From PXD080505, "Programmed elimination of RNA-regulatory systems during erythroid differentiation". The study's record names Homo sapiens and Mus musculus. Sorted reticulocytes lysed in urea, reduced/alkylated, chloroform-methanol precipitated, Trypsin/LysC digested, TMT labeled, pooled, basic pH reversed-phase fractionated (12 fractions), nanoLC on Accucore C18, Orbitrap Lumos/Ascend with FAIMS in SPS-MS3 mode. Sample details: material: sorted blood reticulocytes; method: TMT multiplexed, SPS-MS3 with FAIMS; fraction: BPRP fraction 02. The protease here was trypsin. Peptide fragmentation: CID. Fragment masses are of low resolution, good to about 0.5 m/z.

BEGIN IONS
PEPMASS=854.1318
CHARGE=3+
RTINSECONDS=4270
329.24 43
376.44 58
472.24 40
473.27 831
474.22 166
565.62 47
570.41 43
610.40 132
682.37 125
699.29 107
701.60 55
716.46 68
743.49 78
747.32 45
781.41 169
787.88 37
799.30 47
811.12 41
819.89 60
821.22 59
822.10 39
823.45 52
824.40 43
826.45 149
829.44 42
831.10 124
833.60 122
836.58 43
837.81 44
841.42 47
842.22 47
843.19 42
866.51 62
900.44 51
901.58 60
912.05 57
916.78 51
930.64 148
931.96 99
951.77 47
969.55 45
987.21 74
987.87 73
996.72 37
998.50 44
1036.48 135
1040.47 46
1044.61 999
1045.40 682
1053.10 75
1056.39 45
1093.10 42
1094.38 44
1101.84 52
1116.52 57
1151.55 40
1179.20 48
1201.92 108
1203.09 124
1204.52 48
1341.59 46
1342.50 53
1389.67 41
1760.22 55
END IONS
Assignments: no ion series assigned
Top hit: unknown
Observed mass: 2559.374 Da